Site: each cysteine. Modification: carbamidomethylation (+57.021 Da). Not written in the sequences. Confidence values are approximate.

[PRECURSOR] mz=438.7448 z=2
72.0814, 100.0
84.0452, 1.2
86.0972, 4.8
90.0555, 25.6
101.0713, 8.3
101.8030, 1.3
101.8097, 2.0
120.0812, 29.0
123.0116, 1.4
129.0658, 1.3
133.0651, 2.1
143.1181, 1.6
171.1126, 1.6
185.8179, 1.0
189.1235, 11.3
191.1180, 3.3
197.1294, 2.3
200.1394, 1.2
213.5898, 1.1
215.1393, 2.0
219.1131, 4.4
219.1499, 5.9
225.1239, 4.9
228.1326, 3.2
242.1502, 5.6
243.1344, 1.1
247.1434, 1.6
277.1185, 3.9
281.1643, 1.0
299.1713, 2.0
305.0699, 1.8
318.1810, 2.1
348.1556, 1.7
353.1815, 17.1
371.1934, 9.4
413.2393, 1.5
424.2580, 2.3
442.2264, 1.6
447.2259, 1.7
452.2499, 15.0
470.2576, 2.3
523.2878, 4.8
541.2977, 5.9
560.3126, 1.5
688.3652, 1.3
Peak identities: {"imm. V": 72.0814, "imm. E-18": 84.0452, "imm. L/I": 86.0972, "y1": 90.0555, "imm. Q": 101.0713, "imm. F": 120.0812, "y2-18": 171.1126, "y2": 189.1235, "internal AF-28": 191.1180, "internal QV-28": 200.1394, "a2": 215.1393, "internal AF": 219.1131, "internal FV-28": 219.1499, "b2-18": 225.1239, "internal QV": 228.1326, "internal LQ": 242.1502, "b2": 243.1344, "internal FV": 247.1434, "internal QVA": 299.1713, "y3-18": 318.1810, "b3-18": 353.1815, "b3": 371.1934, "b4-18": 452.2499, "b4": 470.2576, "b5-18": 523.2878, "b5": 541.2977, "b6": 688.3652}
Interpretation: ELQVAFVA
Confidence in the match: near certain
Mods: none
Calculated monoisotopic mass: 875.4753 Da
Explained intensity: 90%
Neutral mass: 875.475 Da
Specificity: one end was not made by the enzyme

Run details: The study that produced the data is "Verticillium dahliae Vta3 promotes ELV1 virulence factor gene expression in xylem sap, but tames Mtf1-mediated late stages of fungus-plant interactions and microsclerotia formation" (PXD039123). The sample was prepared from Verticillium dahliae JR2. Conditions of this sample: strain: JR2; material: mycelium; medium: potato dextrose medium; time: 5 days growth; extract: GFP-Trap pull-down eluate. Digestion of the proteins employed trypsin. Source instrument: Q Exactive HF. Peaks come from MaxQuant's processed lists, in which most multiply charged fragments are given as 1+.